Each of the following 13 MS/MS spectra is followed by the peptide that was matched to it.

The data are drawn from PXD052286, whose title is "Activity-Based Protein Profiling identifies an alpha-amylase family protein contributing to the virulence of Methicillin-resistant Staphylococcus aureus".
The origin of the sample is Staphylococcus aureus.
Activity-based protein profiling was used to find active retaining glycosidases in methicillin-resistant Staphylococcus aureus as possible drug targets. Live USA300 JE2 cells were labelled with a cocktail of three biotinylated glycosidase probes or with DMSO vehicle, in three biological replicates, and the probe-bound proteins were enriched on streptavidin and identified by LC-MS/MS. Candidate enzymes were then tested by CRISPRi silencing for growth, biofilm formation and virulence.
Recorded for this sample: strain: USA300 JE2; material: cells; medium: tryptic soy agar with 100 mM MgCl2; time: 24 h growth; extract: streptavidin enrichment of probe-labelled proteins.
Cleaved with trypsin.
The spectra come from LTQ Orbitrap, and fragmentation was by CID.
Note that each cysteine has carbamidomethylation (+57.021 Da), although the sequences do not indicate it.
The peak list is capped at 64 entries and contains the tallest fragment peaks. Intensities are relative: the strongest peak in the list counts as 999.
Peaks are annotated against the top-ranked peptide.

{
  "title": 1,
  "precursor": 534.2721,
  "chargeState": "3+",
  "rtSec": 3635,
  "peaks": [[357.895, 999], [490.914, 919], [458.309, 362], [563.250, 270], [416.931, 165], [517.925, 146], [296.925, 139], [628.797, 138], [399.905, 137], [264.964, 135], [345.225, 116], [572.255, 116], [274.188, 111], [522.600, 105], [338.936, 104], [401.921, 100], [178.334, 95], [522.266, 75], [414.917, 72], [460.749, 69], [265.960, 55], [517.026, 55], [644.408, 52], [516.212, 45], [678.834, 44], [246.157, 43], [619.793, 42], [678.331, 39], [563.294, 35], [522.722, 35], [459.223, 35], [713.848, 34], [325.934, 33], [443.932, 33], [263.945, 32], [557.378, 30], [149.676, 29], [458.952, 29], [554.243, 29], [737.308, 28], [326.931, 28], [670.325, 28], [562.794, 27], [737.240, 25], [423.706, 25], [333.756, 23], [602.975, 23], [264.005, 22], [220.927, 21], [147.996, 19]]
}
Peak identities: 458.309 [y4] | 345.225 [y3] | 644.408 [y6] | 246.157 [y2] | 563.294 [y10++ iso1] | 459.223 [b4-H2O] | 557.378 [y5] | 737.308 [b6-H2O] | 562.794 [y10++]
Candidates:
- ESFLDYAMSVIVAR (confidence 90%)
Backbone bonds with an ion: 6 of 13; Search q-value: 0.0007

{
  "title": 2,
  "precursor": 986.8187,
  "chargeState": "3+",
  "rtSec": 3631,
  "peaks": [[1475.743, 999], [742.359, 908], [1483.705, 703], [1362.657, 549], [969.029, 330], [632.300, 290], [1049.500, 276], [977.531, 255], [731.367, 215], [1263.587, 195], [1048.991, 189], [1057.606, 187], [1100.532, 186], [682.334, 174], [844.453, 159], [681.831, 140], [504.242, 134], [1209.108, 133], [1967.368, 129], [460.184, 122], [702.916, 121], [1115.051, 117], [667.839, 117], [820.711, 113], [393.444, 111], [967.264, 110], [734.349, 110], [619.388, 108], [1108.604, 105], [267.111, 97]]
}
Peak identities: 1475.743 [b13] | 742.359 [y12++] | 1483.705 [y12] | 1362.657 [b12] | 632.300 [y5] | 731.367 [y6] | 1263.587 [b11] | 1100.532 [b10] | 844.453 [y7] | 504.242 [y4]
Candidates:
- FPDDNLLGIDYVIPDYTYLVQNQDK (confidence 90%)
Backbone bonds with an ion: 8 of 24; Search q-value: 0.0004; Protein: Ribonuclease J 1 (rnj1, Q99V09); Taxon: Staphylococcus aureus

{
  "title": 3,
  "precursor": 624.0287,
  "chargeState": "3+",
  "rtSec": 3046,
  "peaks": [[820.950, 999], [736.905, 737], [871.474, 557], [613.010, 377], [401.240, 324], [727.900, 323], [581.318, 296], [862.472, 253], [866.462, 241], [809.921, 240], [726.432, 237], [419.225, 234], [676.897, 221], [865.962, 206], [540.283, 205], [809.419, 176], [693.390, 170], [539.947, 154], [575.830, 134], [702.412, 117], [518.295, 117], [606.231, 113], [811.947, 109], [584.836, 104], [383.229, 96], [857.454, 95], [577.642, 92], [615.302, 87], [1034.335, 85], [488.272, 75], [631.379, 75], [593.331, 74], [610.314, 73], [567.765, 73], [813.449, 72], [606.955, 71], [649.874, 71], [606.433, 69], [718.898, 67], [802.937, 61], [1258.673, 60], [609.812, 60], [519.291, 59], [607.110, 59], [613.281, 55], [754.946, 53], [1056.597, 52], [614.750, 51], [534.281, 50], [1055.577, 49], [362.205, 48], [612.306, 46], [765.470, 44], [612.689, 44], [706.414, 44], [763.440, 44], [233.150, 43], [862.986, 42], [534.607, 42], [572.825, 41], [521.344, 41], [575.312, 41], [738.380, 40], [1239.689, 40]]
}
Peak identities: 726.432 [b7] | 419.225 [y5] | 702.412 [y8] | 518.295 [y6] | 631.379 [y7] | 813.449 [y17-H2O++] | 1055.577 [b10] | 362.205 [y4] | 572.825 [y12++] | 1239.689 [b12]
Candidates:
- LIGTIEVPMTLAIVGGGTK (confidence 90%)
Backbone bonds with an ion: 7 of 18; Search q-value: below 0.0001

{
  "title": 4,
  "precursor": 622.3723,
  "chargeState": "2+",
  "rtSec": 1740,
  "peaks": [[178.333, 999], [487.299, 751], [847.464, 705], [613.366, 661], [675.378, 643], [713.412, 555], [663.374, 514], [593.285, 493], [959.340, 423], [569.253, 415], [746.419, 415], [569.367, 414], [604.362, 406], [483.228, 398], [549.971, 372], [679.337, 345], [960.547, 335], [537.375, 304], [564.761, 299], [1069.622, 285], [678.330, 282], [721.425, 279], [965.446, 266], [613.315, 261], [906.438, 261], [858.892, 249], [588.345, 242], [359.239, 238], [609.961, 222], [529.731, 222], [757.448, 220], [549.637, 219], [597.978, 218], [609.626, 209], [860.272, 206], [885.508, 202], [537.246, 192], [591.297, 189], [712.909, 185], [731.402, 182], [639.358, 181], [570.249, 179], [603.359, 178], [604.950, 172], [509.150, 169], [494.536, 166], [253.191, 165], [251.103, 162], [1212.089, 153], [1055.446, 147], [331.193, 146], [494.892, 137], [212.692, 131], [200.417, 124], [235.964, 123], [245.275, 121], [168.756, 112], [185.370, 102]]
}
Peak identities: 487.299 [y5] | 847.464 [y9] | 613.366 [precursor-H2O++] | 675.378 [y7] | 746.419 [y8] | 569.367 [b6] | 960.547 [y10] | 1069.622 [b12] | 588.345 [y6] | 359.239 [y3] | 757.448 [b8] | 885.508 [b10]
Candidates:
- IAVLTASTGAAIR (confidence 99%)
Backbone bonds with an ion: 8 of 12; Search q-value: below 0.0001; Protein: Exodeoxyribonuclease 7 large subunit (xseA, P67449); Taxon: Staphylococcus aureus

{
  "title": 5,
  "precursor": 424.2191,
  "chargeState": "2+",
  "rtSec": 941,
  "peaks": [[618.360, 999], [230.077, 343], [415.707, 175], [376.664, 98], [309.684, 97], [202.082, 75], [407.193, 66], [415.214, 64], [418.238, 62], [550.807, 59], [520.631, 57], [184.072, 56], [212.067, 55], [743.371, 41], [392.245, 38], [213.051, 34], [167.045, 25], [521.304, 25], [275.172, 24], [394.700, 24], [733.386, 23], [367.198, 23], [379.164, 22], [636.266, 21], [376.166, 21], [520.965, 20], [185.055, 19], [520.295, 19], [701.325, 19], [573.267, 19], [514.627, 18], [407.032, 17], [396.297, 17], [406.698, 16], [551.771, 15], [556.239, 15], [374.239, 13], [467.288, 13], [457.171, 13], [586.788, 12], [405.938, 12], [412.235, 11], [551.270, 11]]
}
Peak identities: 618.360 [y5] | 230.077 [b2] | 415.707 [precursor-NH3++] | 309.684 [y5++] | 202.082 [a2] | 415.214 [precursor-H2O++] | 212.067 [b2-H2O] | 213.051 [b2-NH3] | 521.304 [y4] | 275.172 [y2] | 733.386 [y6] | 367.198 [y6++] | 701.325 [b6] | 573.267 [b5] | 556.239 [b5-NH3] | 374.239 [y3] | 457.171 [b4-NH3]
Candidates:
- NDPFVQK (confidence 99%)
Backbone bonds with an ion: 6 of 6; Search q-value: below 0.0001; Protein: Putative dipeptidase SAV1751 (SAV1751, Q7A2R1); Taxon: Staphylococcus aureus

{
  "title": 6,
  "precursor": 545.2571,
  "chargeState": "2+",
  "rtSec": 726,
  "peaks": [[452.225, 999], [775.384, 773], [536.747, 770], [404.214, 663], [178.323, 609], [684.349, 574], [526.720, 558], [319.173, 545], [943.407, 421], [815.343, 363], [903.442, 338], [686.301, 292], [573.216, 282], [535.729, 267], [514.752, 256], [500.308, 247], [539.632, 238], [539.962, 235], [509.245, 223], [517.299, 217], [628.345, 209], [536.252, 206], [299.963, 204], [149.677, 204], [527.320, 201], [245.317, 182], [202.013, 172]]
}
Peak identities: 452.225 [y7++] | 775.384 [y6] | 536.747 [precursor-NH3++] | 404.214 [y3] | 943.407 [b8] | 815.343 [b7] | 903.442 [y7] | 686.301 [b6] | 573.216 [b5] | 517.299 [y4] | 536.252 [precursor-H2O++]
Candidates:
- GEQEELEQK (confidence 99%)
Backbone bonds with an ion: 6 of 8; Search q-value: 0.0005; Protein: Nuclease SbcCD subunit C (sbcC, Q99UD0); Taxon: Staphylococcus aureus

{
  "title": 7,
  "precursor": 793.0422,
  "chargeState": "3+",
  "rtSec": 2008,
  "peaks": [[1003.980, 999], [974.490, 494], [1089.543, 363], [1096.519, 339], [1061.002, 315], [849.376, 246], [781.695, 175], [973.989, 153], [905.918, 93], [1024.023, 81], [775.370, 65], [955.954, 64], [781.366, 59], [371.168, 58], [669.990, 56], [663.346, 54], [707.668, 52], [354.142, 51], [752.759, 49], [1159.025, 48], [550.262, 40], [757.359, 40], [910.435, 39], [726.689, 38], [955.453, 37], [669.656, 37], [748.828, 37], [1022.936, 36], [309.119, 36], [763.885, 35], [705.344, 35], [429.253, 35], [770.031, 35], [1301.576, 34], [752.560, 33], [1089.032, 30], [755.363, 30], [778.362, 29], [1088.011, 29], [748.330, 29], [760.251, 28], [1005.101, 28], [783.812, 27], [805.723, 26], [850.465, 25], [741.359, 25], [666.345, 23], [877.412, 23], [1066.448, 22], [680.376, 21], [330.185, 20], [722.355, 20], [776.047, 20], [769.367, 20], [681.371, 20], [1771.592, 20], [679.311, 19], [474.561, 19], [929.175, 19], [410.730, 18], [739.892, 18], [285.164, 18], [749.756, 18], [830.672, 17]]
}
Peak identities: 1003.980 [y18++] | 1096.519 [y20++] | 1061.002 [y19++] | 849.376 [y15++] | 905.918 [y16++] | 955.954 [y17++ iso1] | 371.168 [b4] | 663.346 [b7-NH3] | 707.668 [y19+++] | 354.142 [b4-NH3] | 550.262 [b6-NH3] | 955.453 [y17++] | 748.828 [y13++ iso1] | 1301.576 [y11] | 1088.011 [y20-NH3++] | 748.330 [y13++] | 680.376 [b7] | 769.367 [y21+++]
Candidates:
- ANANPVITTGHPDFSEDMLYGK (confidence 90%)
Backbone bonds with an ion: 9 of 21; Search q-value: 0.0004

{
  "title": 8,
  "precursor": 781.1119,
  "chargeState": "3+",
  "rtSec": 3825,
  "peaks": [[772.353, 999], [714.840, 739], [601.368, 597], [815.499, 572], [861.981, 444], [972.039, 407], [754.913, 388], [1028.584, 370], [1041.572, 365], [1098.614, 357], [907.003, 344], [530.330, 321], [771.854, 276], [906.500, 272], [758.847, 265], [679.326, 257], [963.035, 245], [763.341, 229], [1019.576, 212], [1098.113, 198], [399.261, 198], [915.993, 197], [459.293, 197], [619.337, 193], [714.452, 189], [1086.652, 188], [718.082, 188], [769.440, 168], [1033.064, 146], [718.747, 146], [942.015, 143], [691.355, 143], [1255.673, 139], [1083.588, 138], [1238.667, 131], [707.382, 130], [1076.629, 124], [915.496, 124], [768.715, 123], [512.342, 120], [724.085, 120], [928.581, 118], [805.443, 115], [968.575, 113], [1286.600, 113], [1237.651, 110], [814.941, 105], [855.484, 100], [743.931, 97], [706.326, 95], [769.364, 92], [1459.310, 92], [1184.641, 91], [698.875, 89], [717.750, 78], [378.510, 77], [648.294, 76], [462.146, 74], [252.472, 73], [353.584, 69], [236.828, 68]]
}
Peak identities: 601.368 [y6] | 815.499 [y8] | 972.039 [y19++] | 1028.584 [y20++] | 907.003 [y18-H2O++ iso1] | 530.330 [y5] | 906.500 [y18-H2O++] | 963.035 [y19-H2O++] | 1019.576 [y20-H2O++] | 399.261 [b4] | 915.993 [y18++ iso1] | 459.293 [y4] | 714.452 [y7] | 1086.652 [y11] | 1255.673 [b12] | 1083.588 [b10] | 915.496 [y18++] | 512.342 [b5] | 928.581 [y9] | 968.575 [b9] | 855.484 [b8] | 743.931 [y15++] | 1184.641 [b11]
Candidates:
- TAIIIDDIIDTAGTITLAAQALK (confidence 99%)
Backbone bonds with an ion: 14 of 22; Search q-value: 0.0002; Protein: Ribose-phosphate pyrophosphokinase (prs, P65236); Taxon: Staphylococcus aureus

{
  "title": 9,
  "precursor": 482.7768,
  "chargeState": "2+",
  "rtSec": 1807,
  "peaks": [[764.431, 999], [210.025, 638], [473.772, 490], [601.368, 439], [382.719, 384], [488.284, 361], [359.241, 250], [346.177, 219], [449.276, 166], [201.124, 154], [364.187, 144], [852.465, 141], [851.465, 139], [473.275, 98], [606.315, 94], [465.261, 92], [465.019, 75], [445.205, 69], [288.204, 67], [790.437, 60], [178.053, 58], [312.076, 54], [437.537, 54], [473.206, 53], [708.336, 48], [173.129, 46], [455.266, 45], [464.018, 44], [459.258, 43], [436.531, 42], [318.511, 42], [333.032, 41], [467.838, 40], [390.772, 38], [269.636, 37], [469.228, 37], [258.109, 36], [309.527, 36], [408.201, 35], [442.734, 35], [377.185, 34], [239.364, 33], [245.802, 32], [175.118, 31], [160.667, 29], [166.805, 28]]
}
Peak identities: 764.431 [y6] | 473.772 [precursor-H2O++] | 601.368 [y5] | 382.719 [y6++] | 488.284 [y4] | 359.241 [y3] | 346.177 [b3-H2O] | 201.124 [b2] | 364.187 [b3] | 852.465 [y7 iso1] | 851.465 [y7] | 606.315 [b5] | 288.204 [y2] | 790.437 [b7] | 173.129 [a2] | 459.258 [b4-H2O] | 175.118 [y1]
Candidates:
- LSYLEAIR (confidence 99%)
Backbone bonds with an ion: 7 of 7; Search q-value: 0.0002

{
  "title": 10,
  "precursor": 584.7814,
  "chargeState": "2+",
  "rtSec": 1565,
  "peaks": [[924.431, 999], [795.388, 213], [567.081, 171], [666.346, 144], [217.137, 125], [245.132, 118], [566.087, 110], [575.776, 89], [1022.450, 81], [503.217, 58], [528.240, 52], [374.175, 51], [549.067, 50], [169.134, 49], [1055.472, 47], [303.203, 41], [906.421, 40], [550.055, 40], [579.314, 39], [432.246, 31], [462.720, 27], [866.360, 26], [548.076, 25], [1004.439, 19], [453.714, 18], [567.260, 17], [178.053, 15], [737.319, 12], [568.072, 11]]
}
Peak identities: 924.431 [y8] | 795.388 [y7] | 666.346 [y6] | 217.137 [a2] | 245.132 [b2] | 575.776 [precursor-H2O++] | 1022.450 [b9] | 503.217 [b4] | 528.240 [y9++] | 374.175 [b3] | 1055.472 [y9] | 303.203 [y3] | 906.421 [y8-H2O] | 579.314 [y5] | 432.246 [y4] | 462.720 [y8++] | 866.360 [b7] | 1004.439 [b9-H2O] | 453.714 [y8-H2O++] | 737.319 [b6]
Candidates:
- LMEESFEGVK (confidence 99%)
Backbone bonds with an ion: 8 of 9; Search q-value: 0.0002; Protein: Type II NADH:quinone oxidoreductase (SAV0941, Q99VE0); Taxon: Staphylococcus aureus

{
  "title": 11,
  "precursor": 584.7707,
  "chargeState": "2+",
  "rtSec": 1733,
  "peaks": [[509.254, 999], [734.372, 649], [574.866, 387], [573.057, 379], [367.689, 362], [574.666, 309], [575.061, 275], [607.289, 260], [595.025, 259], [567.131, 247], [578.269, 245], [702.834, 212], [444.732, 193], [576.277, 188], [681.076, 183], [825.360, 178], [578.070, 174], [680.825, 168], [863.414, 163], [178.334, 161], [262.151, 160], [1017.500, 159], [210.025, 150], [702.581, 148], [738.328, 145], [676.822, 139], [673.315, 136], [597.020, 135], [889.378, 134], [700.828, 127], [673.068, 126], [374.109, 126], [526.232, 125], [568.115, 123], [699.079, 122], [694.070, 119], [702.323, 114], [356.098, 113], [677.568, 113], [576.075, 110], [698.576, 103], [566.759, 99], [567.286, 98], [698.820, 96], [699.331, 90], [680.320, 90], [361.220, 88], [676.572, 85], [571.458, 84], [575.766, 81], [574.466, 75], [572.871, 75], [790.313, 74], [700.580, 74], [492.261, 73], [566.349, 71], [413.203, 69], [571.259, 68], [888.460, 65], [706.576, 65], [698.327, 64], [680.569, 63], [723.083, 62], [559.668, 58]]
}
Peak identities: 607.289 [y5] | 825.360 [y7] | 262.151 [y2] | 738.328 [y6] | 889.378 [b8-H2O] | 361.220 [y3] | 575.766 [precursor-H2O++] | 790.313 [b7-H2O] | 492.261 [y4] | 413.203 [b4-H2O]
Candidates:
- ETLSMDMVSR (confidence 90%)
Backbone bonds with an ion: 6 of 9; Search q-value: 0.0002; Protein: Transcriptional regulator CtsR (ctsR, Q99W81); Taxon: Staphylococcus aureus

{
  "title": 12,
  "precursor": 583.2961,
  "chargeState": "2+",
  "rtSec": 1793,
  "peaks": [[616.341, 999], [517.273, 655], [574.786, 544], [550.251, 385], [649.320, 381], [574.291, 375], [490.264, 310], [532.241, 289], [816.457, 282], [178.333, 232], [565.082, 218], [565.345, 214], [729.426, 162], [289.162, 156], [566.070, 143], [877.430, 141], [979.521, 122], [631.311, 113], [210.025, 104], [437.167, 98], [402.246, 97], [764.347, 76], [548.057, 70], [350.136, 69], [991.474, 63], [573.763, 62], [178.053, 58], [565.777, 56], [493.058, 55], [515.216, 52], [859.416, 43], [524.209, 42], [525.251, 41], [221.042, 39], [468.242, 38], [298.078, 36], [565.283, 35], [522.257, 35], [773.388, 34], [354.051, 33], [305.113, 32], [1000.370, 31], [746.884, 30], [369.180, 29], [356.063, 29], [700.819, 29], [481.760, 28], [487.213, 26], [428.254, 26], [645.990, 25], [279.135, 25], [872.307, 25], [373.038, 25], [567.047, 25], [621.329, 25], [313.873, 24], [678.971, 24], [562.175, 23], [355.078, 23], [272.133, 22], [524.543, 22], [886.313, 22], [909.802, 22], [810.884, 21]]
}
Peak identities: 616.341 [y5] | 517.273 [y4] | 574.786 [precursor-NH3++] | 550.251 [b5] | 649.320 [b6] | 574.291 [precursor-H2O++] | 490.264 [y8++] | 532.241 [b5-H2O] | 816.457 [y7] | 729.426 [y6] | 289.162 [y2] | 877.430 [b8] | 979.521 [y8] | 631.311 [b6-H2O] | 437.167 [b4] | 402.246 [y3] | 764.347 [b7] | 350.136 [b3] | 991.474 [b9] | 859.416 [b8-H2O] | 522.257 [a5] | 272.133 [y2-NH3]
Candidates:
- GEYSLVDLNR (confidence 99%)
Backbone bonds with an ion: 8 of 9; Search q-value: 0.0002

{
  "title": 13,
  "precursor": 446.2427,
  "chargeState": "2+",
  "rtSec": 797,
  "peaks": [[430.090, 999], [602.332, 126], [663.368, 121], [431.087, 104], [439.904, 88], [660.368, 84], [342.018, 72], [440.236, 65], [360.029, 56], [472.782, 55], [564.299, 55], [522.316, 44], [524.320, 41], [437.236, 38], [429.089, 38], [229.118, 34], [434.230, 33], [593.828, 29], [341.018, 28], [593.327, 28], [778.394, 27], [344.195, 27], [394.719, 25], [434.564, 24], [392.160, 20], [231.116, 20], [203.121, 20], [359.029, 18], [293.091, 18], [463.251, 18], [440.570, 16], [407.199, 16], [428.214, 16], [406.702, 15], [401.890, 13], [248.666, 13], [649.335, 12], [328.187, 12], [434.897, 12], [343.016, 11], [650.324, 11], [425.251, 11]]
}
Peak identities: 663.368 [y6] | 564.299 [y5] | 437.236 [precursor-H2O++] | 229.118 [b2] | 778.394 [y7] | 344.195 [y3-H2O] | 463.251 [y4] | 328.187 [b3]
Candidates:
- IDVTTSQK (confidence 90%)
Backbone bonds with an ion: 4 of 7; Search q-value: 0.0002